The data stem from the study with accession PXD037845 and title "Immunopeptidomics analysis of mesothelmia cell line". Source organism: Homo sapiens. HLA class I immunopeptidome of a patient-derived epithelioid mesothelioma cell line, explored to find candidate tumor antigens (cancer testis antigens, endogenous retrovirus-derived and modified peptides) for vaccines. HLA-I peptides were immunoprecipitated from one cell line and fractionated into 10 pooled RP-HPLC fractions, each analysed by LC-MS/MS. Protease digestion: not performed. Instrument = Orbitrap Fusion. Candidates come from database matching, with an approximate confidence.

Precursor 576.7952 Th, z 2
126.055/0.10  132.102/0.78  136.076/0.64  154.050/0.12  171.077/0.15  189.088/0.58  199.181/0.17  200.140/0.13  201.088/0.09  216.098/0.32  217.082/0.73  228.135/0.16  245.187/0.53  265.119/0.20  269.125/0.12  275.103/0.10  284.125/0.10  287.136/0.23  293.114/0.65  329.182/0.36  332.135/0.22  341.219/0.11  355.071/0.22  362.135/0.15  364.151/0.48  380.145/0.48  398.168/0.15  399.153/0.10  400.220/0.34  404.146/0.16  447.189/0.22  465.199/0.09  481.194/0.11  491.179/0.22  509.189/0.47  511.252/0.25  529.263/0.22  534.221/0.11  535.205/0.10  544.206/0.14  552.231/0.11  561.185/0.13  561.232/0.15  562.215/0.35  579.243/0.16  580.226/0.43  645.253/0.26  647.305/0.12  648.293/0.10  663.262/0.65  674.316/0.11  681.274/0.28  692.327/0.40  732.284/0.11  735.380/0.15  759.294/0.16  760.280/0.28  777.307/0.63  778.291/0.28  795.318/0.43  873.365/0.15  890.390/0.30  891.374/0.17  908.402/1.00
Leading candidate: SEYEATNLLI 99%
PTMs: none; Chemical formula: C51H81N11O19; Mass error: +4.2 ppm; Intensity explained: 73%; Cleavages seen: 8 of 9; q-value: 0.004; From protein: Protein virilizer homolog (VIRMA, Q69YN4); Species: Homo sapiens; Measured neutral mass: 1151.576 Da; Order not fixed by the main ion series: S1-E2
What each peak is:
126.055/0.10 [?]  132.102/0.78 [y1]  136.076/0.64 [imm. Y]  154.050/0.12 [?]  171.077/0.15 [?]  189.088/0.58 [a2]  199.181/0.17 [?]  200.140/0.13 [int(NL-28)]  201.088/0.09 [int(EA)]  216.098/0.32 [int(TN)]  217.082/0.73 [b2]  228.135/0.16 [int(NL)]  245.187/0.53 [y2]  265.119/0.20 [int(EY-28)]  269.125/0.12 [int(ATN-18)]  275.103/0.10 [int(EY-18)]  284.125/0.10 [?]  287.136/0.23 [int(ATN)]  293.114/0.65 [int(EY)]  329.182/0.36 [int(TNL)]  332.135/0.22 [?]  341.219/0.11 [int(NLL)]  355.071/0.22 [?]  362.135/0.15 [b3-18]  364.151/0.48 [int(YEA)]  380.145/0.48 [b3]  398.168/0.15 [?]  399.153/0.10 [?]  400.220/0.34 [int(ATNL)]  404.146/0.16 [?]  447.189/0.22 [?]  465.199/0.09 [int(YEAT)]  481.194/0.11 [a4]  491.179/0.22 [b4-18]  509.189/0.47 [b4]  511.252/0.25 [?]  529.263/0.22 [?]  534.221/0.11 [?]  535.205/0.10 [?]  544.206/0.14 [?]  552.231/0.11 [a5]  561.185/0.13 [?]  561.232/0.15 [?]  562.215/0.35 [b5-18]  579.243/0.16 [?]  580.226/0.43 [b5]  645.253/0.26 [?]  647.305/0.12 [?]  648.293/0.10 [?]  663.262/0.65 [b6-18]  674.316/0.11 [?]  681.274/0.28 [b6]  692.327/0.40 [?]  732.284/0.11 [?]  735.380/0.15 [?]  759.294/0.16 [?]  760.280/0.28 [?]  777.307/0.63 [b7-18]  778.291/0.28 [b7-17]  795.318/0.43 [b7]  873.365/0.15 [?]  890.390/0.30 [b8-18]  891.374/0.17 [b8-17]  908.402/1.00 [b8]